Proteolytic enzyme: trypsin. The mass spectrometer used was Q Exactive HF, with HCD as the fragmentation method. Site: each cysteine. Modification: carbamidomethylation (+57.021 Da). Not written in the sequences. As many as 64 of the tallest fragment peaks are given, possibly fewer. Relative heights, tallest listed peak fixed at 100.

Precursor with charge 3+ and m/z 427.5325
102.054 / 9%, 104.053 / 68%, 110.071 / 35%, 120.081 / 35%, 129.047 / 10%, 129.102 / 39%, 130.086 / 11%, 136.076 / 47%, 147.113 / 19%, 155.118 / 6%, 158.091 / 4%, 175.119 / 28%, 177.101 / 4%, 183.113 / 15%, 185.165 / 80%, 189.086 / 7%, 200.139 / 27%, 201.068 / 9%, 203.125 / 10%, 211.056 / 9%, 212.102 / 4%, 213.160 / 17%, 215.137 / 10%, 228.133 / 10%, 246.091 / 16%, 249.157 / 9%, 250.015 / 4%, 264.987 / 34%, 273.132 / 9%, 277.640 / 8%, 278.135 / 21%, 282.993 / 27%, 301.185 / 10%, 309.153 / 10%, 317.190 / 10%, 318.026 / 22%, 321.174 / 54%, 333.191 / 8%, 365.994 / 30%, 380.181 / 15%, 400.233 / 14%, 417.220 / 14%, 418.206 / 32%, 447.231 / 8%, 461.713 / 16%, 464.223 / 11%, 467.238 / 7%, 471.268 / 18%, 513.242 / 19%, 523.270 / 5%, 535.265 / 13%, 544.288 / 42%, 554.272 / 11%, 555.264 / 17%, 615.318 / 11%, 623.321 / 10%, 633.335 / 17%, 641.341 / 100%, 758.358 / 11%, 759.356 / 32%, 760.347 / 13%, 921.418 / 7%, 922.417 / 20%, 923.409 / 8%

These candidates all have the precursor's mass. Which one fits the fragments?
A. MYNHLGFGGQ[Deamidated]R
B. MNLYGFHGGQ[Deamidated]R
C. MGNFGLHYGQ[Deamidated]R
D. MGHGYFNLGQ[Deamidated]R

Which one? B, MNLYGFHGGQ[Deamidated]R. Count of matched b and y ions: 2 for A, 9 for B, 1 for C and 1 for D.

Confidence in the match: probable, 95%
Peak annotations: 104.053: immonium M; 110.071: immonium H; 120.081: immonium F; 136.076: immonium Y; 158.091: y(1)-17; 175.119: y(1); 246.091: b(2); 278.135: y(5)^2+; 380.181: y(7)^2+; 418.206: y(4); 461.713: y(8)^2+; 555.264: y(5); 759.356: y(7); 922.417: y(8)